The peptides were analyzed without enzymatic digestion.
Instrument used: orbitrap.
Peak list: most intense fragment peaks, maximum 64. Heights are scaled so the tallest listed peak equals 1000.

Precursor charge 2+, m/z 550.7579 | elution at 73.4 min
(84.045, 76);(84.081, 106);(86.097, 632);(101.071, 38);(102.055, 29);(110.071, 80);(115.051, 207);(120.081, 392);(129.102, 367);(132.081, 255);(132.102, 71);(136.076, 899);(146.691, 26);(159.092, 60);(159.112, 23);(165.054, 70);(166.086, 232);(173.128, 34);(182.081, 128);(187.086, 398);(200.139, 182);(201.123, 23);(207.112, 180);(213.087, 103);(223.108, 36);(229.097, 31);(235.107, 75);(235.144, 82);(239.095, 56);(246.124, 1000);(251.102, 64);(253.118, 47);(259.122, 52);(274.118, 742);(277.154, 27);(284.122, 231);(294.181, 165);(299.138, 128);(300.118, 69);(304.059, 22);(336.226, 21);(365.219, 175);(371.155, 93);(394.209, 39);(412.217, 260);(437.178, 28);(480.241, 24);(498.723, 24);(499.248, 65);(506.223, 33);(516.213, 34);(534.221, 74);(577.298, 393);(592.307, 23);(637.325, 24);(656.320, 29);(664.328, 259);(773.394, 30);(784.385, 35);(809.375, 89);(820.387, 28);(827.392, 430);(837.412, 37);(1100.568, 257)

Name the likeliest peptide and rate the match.
SWYSPDAKF 0.99

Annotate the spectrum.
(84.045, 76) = ?;(84.081, 106) = imm K-NH3;(86.097, 632) = ?;(101.071, 38) = ?;(102.055, 29) = ?;(110.071, 80) = ?;(115.051, 207) = ?;(120.081, 392) = imm F;(129.102, 367) = ?;(132.081, 255) = ?;(132.102, 71) = ?;(136.076, 899) = imm Y;(146.691, 26) = ?;(159.092, 60) = imm W;(159.112, 23) = ?;(165.054, 70) = ?;(166.086, 232) = y1;(173.128, 34) = ?;(182.081, 128) = ?;(187.086, 398) = ?;(200.139, 182) = internal AK;(201.123, 23) = ?;(207.112, 180) = ?;(213.087, 103) = internal PD;(223.108, 36) = internal YS-CO;(229.097, 31) = ?;(235.107, 75) = ?;(235.144, 82) = ?;(239.095, 56) = ?;(246.124, 1000) = a2;(251.102, 64) = internal YS;(253.118, 47) = ?;(259.122, 52) = ?;(274.118, 742) = b2;(277.154, 27) = y2-NH3;(284.122, 231) = internal PDA;(294.181, 165) = y2;(299.138, 128) = ?;(300.118, 69) = internal SPD;(304.059, 22) = ?;(336.226, 21) = ?;(365.219, 175) = y3;(371.155, 93) = internal SPDA;(394.209, 39) = ?;(412.217, 260) = internal PDAK;(437.178, 28) = b3;(480.241, 24) = y4;(498.723, 24) = y8-NH3++;(499.248, 65) = ?;(506.223, 33) = ?;(516.213, 34) = ?;(534.221, 74) = ?;(577.298, 393) = y5;(592.307, 23) = ?;(637.325, 24) = ?;(656.320, 29) = ?;(664.328, 259) = y6;(773.394, 30) = ?;(784.385, 35) = ?;(809.375, 89) = y7-H2O;(820.387, 28) = ?;(827.392, 430) = y7;(837.412, 37) = ?;(1100.568, 257) = ?

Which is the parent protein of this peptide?
Serine incorporator 3 (SERINC3, Q13530), residues 425 to 433.